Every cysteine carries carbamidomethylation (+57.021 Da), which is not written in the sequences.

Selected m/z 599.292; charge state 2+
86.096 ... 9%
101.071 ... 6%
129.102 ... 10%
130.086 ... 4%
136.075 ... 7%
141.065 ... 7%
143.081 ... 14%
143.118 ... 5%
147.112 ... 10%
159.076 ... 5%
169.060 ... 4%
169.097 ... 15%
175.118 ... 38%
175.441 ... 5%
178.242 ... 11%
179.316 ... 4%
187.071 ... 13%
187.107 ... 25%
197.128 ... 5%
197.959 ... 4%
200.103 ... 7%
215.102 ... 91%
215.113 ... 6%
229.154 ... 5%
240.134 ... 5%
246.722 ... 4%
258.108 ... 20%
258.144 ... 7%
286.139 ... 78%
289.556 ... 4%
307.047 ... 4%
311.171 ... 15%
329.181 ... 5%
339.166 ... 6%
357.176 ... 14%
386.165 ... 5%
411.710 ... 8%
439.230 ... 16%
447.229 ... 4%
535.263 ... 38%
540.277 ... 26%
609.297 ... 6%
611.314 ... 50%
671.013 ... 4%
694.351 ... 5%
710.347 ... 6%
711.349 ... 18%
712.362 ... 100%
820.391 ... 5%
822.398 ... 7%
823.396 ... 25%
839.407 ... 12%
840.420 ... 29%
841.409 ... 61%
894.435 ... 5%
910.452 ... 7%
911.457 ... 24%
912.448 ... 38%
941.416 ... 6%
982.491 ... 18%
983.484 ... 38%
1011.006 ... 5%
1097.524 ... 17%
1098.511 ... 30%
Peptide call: VDAAQ[Deamidated]TATYTR
How sure: toss-up, 55%
Also possible: VDAAQTATYTR via the M+1 peak (toss-up, 45%)
A deamidated peptide is hard to tell from a heavier isotope of the unmodified one.
Precursor neutral mass: 1196.569 Da
Peak annotations for the first candidate: {"imm(Y)": 136.075, "int(AA)": 143.081, "int(DA-CO)": 159.076, "y1+": 175.118, "int(DA)": 187.071, "a2+": 187.107, "b2+": 215.102, "int(DAA)": 258.108, "a3+": 258.144, "b3+": 286.139, "a4+": 329.181, "b4-H2O+": 339.166, "b4+": 357.176, "y3+": 439.230, "y4+": 540.277, "y5+": 611.314, "y6-H2O+": 694.351, "y6+": 712.362, "y7-H2O+": 823.396, "y7+": 841.409, "y8-H2O+": 894.435, "y8+": 912.448, "y9+": 983.484, "y10+": 1098.511}

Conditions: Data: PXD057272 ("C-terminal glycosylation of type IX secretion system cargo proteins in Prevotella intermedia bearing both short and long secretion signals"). Organism(s): Prevotella intermedia ATCC 25611 = DSM 20706. Conditions of this sample: strain: ATCC 25611; medium: brain-heart infusion and tryptic soy broth with hemin, vitamin K and cysteine; time: 24 h growth. The peptides result from digestion with trypsin. Data were collected on Orbitrap Fusion Lumos.